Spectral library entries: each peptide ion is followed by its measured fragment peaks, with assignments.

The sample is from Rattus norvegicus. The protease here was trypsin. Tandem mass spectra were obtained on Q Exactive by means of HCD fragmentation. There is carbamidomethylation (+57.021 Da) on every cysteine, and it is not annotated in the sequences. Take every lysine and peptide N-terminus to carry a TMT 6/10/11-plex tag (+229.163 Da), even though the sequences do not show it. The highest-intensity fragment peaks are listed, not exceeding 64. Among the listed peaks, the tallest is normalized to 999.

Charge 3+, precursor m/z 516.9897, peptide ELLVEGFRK
102.055 107 imm(E)
110.072 51
115.087 38
120.081 288 imm(F)
134.076 24
175.119 54
177.102 109 int(GF-28)
186.153 60
188.160 41
203.087 25
205.095 68 int(GF)
230.170 992 cleaved tag
238.495 30
258.179 64 y2-17(2+)
331.218 113 a1
331.713 63 y3-17(2+)
351.217 25
359.212 282 b1
360.224 91 y4-17(2+)
368.737 941 y4(2+)
376.275 422 y1
379.209 86
400.027 42
424.745 38 y5-17(2+)
444.302 68 a2
472.297 471 b2
482.793 52 y6(2+)
510.986 43 parent-18(3+)
515.350 207 y2-17
539.334 102 y7(2+)
557.385 57 a3
582.348 46
585.380 787 b3
587.345 68 b8(2+)
595.877 243 y8(2+)
596.348 800
656.455 24 a4
660.398 155
662.416 58 y3-17
684.448 342 b4
687.903 26
688.405 55
688.908 135
696.417 364
696.916 574
697.420 958
697.920 999
719.439 263 y4-17
736.464 42 y4
785.496 47 a5
813.492 180 b5
830.472 54
848.481 159 y5-17
865.507 49 y5
870.515 102 b6
947.549 56 y6-17
964.573 87 y6
1036.571 41
1037.574 62
1077.658 54 y7
1234.698 102
1236.702 75
1238.718 127
1240.714 154
Match confidence: 99%

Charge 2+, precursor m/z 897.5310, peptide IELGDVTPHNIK
104.391 21
109.067 20
110.071 26 imm(H)
118.747 27
132.472 25
153.863 29
155.126 38
158.913 29
173.149 55
176.865 33
178.222 211
178.232 511
183.055 212
186.152 42
207.124 35 int(PH-28)
227.599 43
230.170 999 cleaved tag
235.118 168 int(PH)
293.221 38
315.258 256 a1
343.253 255 b1
349.161 152 int(PHN)
368.304 32
376.275 405 y1
397.621 33
444.301 66 a2
450.256 42
459.241 63
472.295 417 b2
479.273 35
489.359 186 y2
521.329 36
557.385 49 a3
586.382 65
603.402 307 y3
642.399 55 b4
673.370 63
685.444 45
740.460 157 y4
757.428 747 b5
820.484 47 y5-17
837.511 311 y5
838.517 320 y5 13C
856.496 230 b6
886.208 37
914.534 46
938.563 54 y6
939.531 143 b7-18
957.546 156 b7
1038.636 41
1040.464 35
1062.858 36
1192.654 49 y9-17
1418.793 40 b11
1563.533 42
1639.922 56
1640.939 71
1650.049 40
Match confidence: 99%

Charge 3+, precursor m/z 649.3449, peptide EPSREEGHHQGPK
110.072 617 imm(H)
155.092 80
155.126 103
156.123 96
173.149 156
230.170 701 cleaved tag
266.125 92 int(HQ)
331.218 240 a1
359.212 468 b1
376.231 38
376.276 349 y1
380.719 83
398.237 324 y5(2+)
401.721 38
401.761 93
401.792 93
465.248 106
473.255 48
473.328 351 y2
479.245 174 b6(2+)
487.310 76
530.350 768 y3
562.290 125
576.286 222 b8(2+)
622.305 39
622.817 46
630.817 188
636.297 65 b9-17(2+)
637.997 116
640.398 94 y4-18
640.806 44
641.385 180 y4-17
643.340 195 parent-18(3+)
643.671 537 parent-17(3+)
644.814 230 b9(2+)
653.329 92
658.408 360 y4
694.848 39
703.292 43
708.845 175 b10(2+)
737.356 88 b11(2+)
785.899 116 y12-17(2+)
793.360 37
794.412 451 y12(2+)
795.467 99 y5
858.934 129
878.436 37
878.937 44
886.949 133
887.443 237
894.952 104
895.453 226
895.955 608
896.456 999
989.545 85 y7
997.473 122 b7-17
1107.568 41
1123.567 119 a8
1134.528 110 b8-17
1151.561 247 b8
1416.672 37 b10
1433.678 39
1635.795 48
1637.774 129
Match confidence: 99%

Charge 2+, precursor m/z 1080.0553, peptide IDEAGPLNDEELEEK
101.104 27
102.665 28
109.892 24
111.351 26
173.149 48
175.118 53
178.225 762
178.235 304
186.153 100
193.188 47
204.254 55
230.170 999 cleaved tag
246.155 388
313.907 50
315.259 205 a1
343.254 167 b1
349.244 71
376.275 259 y1
377.238 94
458.280 521 b2
491.280 197
493.550 56
505.318 250 y2
559.327 104 a3
587.322 385 b3
588.802 58
634.359 106 y3
658.358 200 b4
715.383 265 b5
747.442 202 y4
975.513 72
1005.532 82 y6
1047.328 51
1326.229 58
1503.613 56
Match confidence: 99%